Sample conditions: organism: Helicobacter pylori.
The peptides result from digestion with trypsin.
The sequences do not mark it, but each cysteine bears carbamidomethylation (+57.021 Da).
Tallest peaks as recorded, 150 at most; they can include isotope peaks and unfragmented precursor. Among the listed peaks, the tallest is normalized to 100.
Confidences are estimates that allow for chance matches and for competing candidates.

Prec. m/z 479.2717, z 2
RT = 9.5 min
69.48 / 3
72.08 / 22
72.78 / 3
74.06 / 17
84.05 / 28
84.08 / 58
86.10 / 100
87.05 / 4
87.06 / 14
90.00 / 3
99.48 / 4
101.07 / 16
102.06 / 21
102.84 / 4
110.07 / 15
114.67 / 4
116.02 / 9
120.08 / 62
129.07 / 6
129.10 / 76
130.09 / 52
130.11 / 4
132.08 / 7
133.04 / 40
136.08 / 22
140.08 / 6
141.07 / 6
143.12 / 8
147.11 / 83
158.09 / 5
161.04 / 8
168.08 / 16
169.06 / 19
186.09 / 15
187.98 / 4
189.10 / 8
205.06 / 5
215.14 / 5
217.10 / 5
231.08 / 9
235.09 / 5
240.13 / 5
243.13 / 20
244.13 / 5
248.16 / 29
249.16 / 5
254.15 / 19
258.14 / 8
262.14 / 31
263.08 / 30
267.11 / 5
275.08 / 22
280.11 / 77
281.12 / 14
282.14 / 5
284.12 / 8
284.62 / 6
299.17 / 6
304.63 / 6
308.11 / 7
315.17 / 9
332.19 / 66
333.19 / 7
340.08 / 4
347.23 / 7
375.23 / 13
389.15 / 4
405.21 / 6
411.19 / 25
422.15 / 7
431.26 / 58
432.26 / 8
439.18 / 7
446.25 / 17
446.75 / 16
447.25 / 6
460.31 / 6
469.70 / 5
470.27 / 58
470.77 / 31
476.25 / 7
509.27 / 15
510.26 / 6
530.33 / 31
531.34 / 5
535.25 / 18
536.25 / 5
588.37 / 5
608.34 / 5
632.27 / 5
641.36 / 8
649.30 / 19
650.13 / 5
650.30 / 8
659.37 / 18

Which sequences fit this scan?
QGLEVVGQK
Est. probability: 0.99

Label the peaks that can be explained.
- 72.08: immonium V
- 84.05: immonium E-H2O
- 84.08: immonium K-NH3
- 86.10: immonium L/I
- 101.07: a1
- 102.06: immonium E
- 129.10: y1-H2O
- 130.09: y1-NH3
- 130.11: y1-H2O isotope
- 147.11: y1
- 158.09: a2
- 168.08: b2-H2O
- 169.06: b2-NH3
- 186.09: b2
- 215.14: internal LE-CO
- 243.13: internal LE
- 258.14: y2-NH3
- 282.14: b3-NH3
- 299.17: b3
- 315.17: y3-NH3
- 332.19: y3
- 333.19: y3 isotope
- 411.19: b4-NH3
- 431.26: y4
- 432.26: y4 isotope
- 470.27: prec-H2O^2+
- 470.77: prec-H2O^2+ isotope
- 509.27: b5-H2O
- 530.33: y5
- 608.34: b6-H2O
- 641.36: y6-H2O
- 659.37: y6

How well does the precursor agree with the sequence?
Computed m/z 479.2718, giving -0.3 ppm error.